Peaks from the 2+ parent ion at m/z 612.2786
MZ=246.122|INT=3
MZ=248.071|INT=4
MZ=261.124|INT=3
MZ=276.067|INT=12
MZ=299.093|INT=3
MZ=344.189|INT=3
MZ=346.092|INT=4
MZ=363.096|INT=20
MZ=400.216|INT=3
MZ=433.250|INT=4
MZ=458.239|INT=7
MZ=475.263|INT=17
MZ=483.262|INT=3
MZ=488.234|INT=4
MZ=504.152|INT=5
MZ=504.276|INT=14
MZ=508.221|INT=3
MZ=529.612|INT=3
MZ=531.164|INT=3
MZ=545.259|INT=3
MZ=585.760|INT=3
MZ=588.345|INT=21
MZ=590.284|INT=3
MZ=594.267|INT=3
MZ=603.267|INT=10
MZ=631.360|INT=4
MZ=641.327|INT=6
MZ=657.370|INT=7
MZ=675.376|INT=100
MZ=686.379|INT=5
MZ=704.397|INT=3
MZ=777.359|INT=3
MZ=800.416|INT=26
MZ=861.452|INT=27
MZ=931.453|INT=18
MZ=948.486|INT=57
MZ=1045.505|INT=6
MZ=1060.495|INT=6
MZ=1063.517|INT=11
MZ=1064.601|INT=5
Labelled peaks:
675.376	y6
948.486	y8
861.452	y7
588.345	y5
363.096	b3
931.453	y8-NH3
475.263	y4
276.067	b2
1063.517	y9
603.267	parent-H2O++
657.370	y6-H2O
458.239	y4-NH3
1045.505	y9-H2O
248.071	a2
344.189	y3-NH3
531.164	b4-H2O
Peptide candidates: {"C(+57.02)DSWSINSVR": 0.99}
Modified residues: carbamidomethylation on C1
Formula: C50H78N16O18S
Error: +2.1 ppm
From protein: Serotransferrin (tfa, A0A8D0AFZ3)

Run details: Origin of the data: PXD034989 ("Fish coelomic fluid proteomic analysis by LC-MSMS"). The proteins were cleaved with trypsin. MS instrument: timsTOF Pro.